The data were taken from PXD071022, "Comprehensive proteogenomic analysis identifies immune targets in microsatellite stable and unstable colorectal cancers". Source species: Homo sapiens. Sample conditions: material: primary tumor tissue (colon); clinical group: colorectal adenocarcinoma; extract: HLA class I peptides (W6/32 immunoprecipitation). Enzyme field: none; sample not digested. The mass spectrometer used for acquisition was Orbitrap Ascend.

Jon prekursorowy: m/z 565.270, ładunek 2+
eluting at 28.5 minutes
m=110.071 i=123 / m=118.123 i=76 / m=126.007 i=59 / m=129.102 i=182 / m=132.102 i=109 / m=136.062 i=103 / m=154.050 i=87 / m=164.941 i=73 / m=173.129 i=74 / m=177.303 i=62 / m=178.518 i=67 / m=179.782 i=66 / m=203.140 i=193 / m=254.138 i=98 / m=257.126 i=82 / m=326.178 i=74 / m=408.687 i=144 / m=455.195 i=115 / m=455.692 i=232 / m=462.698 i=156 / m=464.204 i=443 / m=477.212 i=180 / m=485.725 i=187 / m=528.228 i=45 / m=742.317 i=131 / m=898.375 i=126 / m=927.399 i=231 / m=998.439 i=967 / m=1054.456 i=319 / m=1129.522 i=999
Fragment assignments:
mz,ion
132.10,y1
203.14,y2
742.32,b6
927.40,b8
464.20,b8^2
998.44,b9
455.20,b8-18^2
455.69,b8-17^2
257.13,int(GQA)
110.07,imm(H)
Proposed peptides:
- KESHEMGQAL: very likely
Elemental formula: C46H76N14O17S; Matched intensity: 45%; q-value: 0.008; Species: Homo sapiens; Measured neutral mass: 1128.525 Da; Order not fixed by the main ion series: K1-M6, G7-Q8